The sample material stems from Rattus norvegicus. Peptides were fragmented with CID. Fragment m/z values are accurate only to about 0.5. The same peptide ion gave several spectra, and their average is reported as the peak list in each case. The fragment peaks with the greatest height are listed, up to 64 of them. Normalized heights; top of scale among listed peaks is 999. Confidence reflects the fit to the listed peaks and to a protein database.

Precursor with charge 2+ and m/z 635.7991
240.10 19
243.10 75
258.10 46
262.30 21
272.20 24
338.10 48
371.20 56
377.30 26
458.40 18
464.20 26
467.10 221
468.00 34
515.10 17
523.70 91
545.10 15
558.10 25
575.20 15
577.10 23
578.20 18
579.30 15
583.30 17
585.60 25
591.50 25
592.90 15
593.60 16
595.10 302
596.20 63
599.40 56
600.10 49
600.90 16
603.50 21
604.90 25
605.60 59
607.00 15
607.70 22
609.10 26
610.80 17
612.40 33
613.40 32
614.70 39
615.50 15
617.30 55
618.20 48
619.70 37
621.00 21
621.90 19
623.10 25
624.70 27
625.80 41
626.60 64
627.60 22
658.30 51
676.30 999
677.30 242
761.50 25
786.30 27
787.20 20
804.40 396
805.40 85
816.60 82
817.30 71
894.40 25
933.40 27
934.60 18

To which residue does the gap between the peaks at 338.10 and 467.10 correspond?
The spacing of 129.00 matches glutamate (E), whose residue mass is 129.04.

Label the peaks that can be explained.
338.10 [b3], 464.20 [y4], 467.10 [b4], 468.00 [b4 isotope], 523.70 [y9^2], 595.10 [b5], 596.20 [b5 isotope], 676.30 [y6], 677.30 [y6 isotope], 786.30 [y7-18], 804.40 [y7], 805.40 [y7 isotope], 894.40 [b8], 933.40 [y8], 934.60 [y8 isotope]

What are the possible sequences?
{"Q[Gln->pyro-Glu]LLEQPDSDSR": 0.99}